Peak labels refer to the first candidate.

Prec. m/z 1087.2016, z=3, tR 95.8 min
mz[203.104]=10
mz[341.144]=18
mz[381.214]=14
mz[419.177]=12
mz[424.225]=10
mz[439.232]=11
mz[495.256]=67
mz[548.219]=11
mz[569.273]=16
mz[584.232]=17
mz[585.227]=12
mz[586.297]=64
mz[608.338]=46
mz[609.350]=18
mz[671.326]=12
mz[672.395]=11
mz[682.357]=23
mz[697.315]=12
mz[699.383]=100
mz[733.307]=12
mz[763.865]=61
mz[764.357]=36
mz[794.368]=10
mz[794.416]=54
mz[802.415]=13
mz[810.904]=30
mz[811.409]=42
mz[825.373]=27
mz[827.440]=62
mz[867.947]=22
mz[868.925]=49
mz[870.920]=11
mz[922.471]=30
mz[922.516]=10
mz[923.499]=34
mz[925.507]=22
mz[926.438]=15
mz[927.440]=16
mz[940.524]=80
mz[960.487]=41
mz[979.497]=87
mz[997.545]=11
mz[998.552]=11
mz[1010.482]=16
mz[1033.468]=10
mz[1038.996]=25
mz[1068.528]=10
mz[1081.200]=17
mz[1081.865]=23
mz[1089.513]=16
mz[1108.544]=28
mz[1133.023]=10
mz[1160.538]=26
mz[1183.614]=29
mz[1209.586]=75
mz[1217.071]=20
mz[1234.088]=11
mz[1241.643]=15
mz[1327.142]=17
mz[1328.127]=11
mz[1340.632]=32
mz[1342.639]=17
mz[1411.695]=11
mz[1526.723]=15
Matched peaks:
381.214 y3
495.256 y4
608.338 y5
794.416 y6
922.471 y7
979.497 y8
1108.544 y9
1209.586 y10
1340.632 y11
1526.723 y12
763.865 y12 2+
868.925 y14 2+
926.438 y15 2+
1010.482 y17 2+
1038.996 y18 2+
1160.538 y21 2+
1217.071 y22 2+
439.232 b5
586.297 b6
699.383 b7
827.440 b8
940.524 b9
997.545 b10
1183.614 b12
569.273 b6-NH3
682.357 b7-NH3
922.516 b9-H2O
923.499 b9-NH3
1081.200 parent-H2O 3+
341.144 GEGP internal
419.177 WMT internal
548.219 WMTE internal
998.552 b10 M+1
Proposed peptides:
  QGGPVFIQIGGEGPADPIWMTEGQWINYAK, probability 99%
Calculated mass: 3258.5808 Da | Explained intensity: 69% | Backbone bonds with an ion: 20 of 29 | Measured neutral mass: 3258.583 Da | Order not shown by the fragments: Q1-V5, G11-E12, P14-A15, P17-I18, Y28-K30

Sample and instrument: The origin of the sample is Adineta vaga. Sample conditions: material: whole animal soluble protein extract. Cleavage enzyme: trypsin. Measurements were performed with timsTOF Pro as the instrument.